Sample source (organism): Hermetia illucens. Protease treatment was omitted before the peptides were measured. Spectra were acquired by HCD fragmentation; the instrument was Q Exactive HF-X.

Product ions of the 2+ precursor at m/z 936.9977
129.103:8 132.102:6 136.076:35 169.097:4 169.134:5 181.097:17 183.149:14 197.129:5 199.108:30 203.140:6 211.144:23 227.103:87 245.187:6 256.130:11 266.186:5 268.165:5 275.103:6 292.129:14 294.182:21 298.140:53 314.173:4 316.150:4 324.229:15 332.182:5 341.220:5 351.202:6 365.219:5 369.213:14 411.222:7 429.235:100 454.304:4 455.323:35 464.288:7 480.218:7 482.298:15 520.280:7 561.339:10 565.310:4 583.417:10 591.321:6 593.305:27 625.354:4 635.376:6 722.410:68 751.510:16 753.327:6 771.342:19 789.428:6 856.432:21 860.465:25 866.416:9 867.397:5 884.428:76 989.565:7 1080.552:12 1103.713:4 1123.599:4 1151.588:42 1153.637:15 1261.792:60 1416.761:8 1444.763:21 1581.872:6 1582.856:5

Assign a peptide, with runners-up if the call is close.
YQPTGSHIPVAPPVPEAI
ID confidence: 99%

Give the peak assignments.
- y1, 132.102
- y2, 203.140
- y3, 332.182
- y4, 429.235
- y6, 625.354
- y7, 722.410
- y10, 989.565
- y16, 1581.872
- b2, 292.129
- b7, 771.342
- b8, 884.428
- b10, 1080.552
- b11, 1151.588
- b14, 1444.763
- y3-H2O, 314.173
- y4-H2O, 411.222
- b2-NH3, 275.103
- b7-H2O, 753.327
- b8-H2O, 866.416
- b8-NH3, 867.397
- a8, 856.432
- a11, 1123.599
- a14, 1416.761
- int(AP), 169.097
- int(PV-CO), 169.134
- int(PT-H2O), 181.097
- int(IP-CO), 183.149
- int(PV), 197.129
- int(PT), 199.108
- int(IP), 211.144
- int(PE), 227.103
- int(PTG), 256.130
- int(PVA), 268.165
- int(PPV), 294.182
- int(PEA), 298.140
- int(PVAP), 365.219
- int(PTGSH), 480.218
- int(PPVPE), 520.280
- int(PVAPPV), 561.339
- int(PTGSHI), 593.305
- imm. Y, 136.076